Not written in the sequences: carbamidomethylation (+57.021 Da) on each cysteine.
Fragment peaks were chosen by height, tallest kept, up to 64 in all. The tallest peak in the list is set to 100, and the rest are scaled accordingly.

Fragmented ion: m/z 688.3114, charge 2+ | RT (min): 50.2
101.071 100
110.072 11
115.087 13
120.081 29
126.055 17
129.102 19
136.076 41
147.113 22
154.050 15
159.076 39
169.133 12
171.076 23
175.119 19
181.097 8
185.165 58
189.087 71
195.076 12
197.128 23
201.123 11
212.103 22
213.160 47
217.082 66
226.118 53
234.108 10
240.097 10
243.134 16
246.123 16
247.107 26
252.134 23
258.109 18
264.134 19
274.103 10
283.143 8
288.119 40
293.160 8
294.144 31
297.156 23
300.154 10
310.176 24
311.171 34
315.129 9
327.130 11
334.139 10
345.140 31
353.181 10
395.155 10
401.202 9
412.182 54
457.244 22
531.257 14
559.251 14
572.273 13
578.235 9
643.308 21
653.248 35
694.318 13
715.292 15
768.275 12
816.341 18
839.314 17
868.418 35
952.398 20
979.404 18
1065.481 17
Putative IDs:
1. SEQYPQADFYK | 99%
Formula: C63H86N14O21 | Monoisotopic mass: 1374.6092 Da | Precursor error: -0.7 ppm | Matched intensity: 41% | Backbone bonds with an ion: 8 of 10 | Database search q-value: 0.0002 | Measured neutral mass: 1374.608 Da | Cleavage: one end was not made by the enzyme | Order not shown by the fragments: S1-E2, P5-Q6
Fragment assignments: immonium Q (101.071), immonium F (120.081), y1-H2O (129.102), immonium Y (136.076), y1 (147.113), a2 (189.087), b2 (217.082), PQA internal (297.156), y2 (310.176), QAD internal (315.129), b3-H2O (327.130), ADF internal (334.139), b3 (345.140), PQAD internal (412.182), y3 (457.244), PQADF internal (559.251), y4 (572.273), y5 (643.308), y7 (868.418)

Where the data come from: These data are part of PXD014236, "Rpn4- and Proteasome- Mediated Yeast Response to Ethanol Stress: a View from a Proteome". Material from Saccharomyces cerevisiae was analysed. Conditions of this sample: medium: YPD. The peptides come from proteins digested with trypsin. Instrument for these spectra: Q Exactive HF.